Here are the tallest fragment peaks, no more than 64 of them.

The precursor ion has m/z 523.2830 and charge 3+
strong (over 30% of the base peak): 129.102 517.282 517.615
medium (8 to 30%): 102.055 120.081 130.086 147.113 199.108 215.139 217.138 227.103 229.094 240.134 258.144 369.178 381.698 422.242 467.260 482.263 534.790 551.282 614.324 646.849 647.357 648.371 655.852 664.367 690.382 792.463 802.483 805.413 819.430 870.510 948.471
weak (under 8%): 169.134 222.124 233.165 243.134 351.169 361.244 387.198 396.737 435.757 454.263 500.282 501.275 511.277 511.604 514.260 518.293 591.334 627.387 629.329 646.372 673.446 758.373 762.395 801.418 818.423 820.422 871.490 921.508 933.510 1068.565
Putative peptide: EKEIFEKLEFQK
Conf.: 99%
PTMs: none | Elemental formula: C73H114N16O22 | Calculated mass: 1566.8294 Da | Matched intensity: 54% | Source protein: Probable thymidylate kinase (tmk, Q6LYF7) | Species: Methanococcus maripaludis | Order not shown by the fragments: E1-K2, F10-Q11
Fragment annotation: 102.06 a1, 120.08 imm F, 129.10 y1-18, 130.09 y1-17, 147.11 y1, 215.14 EI-28 internal, 240.13 b2-18, 243.13 EI internal, 258.14 b2, 369.18 b3-18, 396.74 y6(2+), 422.24 y3, 482.26 b4-18, 500.28 b8-18(2+), 517.28 precursor-18(3+), 517.62 precursor-17(3+), 534.79 y8(2+), 551.28 y4, 591.33 y9(2+), 629.33 b5-18, 646.85 y10-18(2+), 655.85 y10(2+), 664.37 y5, 758.37 b6-18, 792.46 y6, 921.51 y7, 1068.57 y8

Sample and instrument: The study covers Nitratidesulfovibrio vulgaris str. Hildenborough and Methanococcus maripaludis S2. Recorded for this sample: treatment: monoculture; material: whole cells; medium: CCMA medium, anaerobic, 37 °C; time: stationary phase. The protein sample was treated with trypsin for digestion. Instrument: Orbitrap Exploris 480 (fragmentation by HCD).